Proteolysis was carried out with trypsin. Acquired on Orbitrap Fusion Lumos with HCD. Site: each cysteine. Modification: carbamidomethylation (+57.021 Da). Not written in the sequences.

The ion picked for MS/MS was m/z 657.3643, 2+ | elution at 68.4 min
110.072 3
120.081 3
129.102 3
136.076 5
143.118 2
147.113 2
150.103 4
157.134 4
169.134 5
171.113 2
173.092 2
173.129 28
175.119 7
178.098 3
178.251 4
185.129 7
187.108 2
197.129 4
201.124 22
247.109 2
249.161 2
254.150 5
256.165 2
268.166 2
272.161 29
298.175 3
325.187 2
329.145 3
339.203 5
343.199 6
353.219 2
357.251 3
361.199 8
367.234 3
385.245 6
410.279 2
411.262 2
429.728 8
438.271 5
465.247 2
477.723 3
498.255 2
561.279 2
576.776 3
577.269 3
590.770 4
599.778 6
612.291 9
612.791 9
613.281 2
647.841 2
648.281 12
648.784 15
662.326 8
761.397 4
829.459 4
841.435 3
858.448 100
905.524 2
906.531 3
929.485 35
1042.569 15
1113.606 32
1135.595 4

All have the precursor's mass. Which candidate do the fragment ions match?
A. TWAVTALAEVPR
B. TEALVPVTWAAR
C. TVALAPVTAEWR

Option C.

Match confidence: firm
Annotation: internal VA-CO 143.118, internal AL-CO 157.134, internal PV-CO 169.134, internal VA 171.113, internal TA 173.092, a2 173.129, y1 175.119, internal AL 185.129, internal PV 197.129, b2 201.124, b3-H2O 254.150, internal ALA 256.165, internal APV 268.166, b3 272.161, internal PVT 298.175, internal ALAP 353.219, a4 357.251, y2 361.199, b4-H2O 367.234, b4 385.245, y7²⁺ 429.728, b5-H2O 438.271, y8²⁺ 465.247, internal PVTAE 498.255, y4 561.279, y5 662.326, y6 761.397, y7 858.448, y8 929.485, y9 1042.569, y10 1113.606